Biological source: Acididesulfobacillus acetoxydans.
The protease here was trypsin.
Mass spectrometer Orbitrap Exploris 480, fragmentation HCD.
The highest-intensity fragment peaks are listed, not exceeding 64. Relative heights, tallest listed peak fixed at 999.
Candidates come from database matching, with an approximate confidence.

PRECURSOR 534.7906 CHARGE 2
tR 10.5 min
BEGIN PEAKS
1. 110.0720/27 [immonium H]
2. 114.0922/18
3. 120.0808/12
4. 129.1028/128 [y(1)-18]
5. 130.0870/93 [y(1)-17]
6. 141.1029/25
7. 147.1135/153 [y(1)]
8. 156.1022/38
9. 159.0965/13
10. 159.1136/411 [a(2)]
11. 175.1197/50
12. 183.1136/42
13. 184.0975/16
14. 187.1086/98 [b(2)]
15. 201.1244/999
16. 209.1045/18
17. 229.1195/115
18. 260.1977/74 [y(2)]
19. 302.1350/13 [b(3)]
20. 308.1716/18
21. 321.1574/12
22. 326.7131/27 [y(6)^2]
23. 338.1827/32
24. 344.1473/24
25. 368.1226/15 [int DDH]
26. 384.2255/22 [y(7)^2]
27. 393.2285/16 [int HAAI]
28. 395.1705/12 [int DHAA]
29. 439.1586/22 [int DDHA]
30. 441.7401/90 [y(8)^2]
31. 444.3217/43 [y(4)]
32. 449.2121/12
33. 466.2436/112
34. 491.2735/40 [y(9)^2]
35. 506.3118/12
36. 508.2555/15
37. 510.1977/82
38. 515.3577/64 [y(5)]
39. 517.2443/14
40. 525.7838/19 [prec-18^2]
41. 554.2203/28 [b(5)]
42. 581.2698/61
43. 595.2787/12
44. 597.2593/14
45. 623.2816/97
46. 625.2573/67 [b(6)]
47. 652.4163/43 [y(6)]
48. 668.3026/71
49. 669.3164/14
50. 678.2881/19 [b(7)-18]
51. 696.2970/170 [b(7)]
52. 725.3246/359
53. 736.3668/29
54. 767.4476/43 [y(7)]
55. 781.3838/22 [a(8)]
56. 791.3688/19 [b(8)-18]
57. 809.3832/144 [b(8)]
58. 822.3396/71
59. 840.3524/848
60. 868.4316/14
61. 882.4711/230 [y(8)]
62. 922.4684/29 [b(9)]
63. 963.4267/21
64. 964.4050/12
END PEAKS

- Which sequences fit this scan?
  SVDDHAAILK (99%)
Looks chimeric with: DIDGSDQYR/2 at m/z 534.74, with 175.12 (y(1)), 229.12 (b(2)), 338.18 (y(2)), 344.15 (b(3)), 466.24 (y(3)), 581.27 (y(4)), 668.30 (y(5)), 725.32 (y(6)), 840.35 (y(7))